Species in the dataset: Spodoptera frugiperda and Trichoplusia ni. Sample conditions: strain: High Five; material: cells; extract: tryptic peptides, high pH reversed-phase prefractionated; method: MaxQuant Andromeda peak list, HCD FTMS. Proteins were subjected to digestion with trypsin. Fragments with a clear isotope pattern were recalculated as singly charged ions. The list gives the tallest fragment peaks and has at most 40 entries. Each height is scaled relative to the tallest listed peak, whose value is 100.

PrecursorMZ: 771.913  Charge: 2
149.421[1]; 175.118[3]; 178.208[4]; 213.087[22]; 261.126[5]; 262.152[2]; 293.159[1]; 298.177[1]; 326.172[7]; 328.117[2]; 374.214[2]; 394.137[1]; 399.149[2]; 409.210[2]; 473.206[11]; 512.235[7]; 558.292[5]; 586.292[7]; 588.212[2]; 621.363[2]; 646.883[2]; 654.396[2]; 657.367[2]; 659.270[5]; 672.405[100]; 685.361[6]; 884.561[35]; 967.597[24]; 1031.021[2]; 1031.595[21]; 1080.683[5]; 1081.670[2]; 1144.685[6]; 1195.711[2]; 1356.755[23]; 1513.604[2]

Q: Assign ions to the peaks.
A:
- 175.118: y1 +R
- 262.152: y2 +S
- 672.405: y6
- 884.561: y8 +LV
- 1031.595: y9 +M[Oxidation]
- 1144.685: y10 +L
- 1356.755: y12 +PD
- 399.149: b4
- 512.235: b5 +L
- 659.270: b6 +M[Oxidation]
- 654.396: y6-H2O
- 967.597: y9-CH4SO
- 1080.683: y10-CH4SO
- 1195.711: y11-CH4SO
- 213.087: int. DP
- 261.126: int. LM[Oxidation]
- 298.177: int. VPT
- 326.172: int. PDL
- 328.117: int. DPD
- 374.214: int. LM[Oxidation]L
- 473.206: int. PDLM[Oxidation]
- 586.292: int. PDLM[Oxidation]L
- 685.361: int. PDLM[Oxidation]LV

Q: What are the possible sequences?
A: ADPDLM[Oxidation]LVPTLVSR
Match probability: 99%

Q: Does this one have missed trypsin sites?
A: Missed sites: 0.

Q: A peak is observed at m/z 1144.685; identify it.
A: m/z 1144.685 represents y10, namely the last 10 residues (LMLVPTLVSR), charge 1+.

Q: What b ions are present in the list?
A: b4, b5 and b6.

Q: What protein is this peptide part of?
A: PAX3- and PAX7-binding protein 1-like (LOC113493051, A0A7E5VEA5, Trichoplusia ni), residues 302 to 315.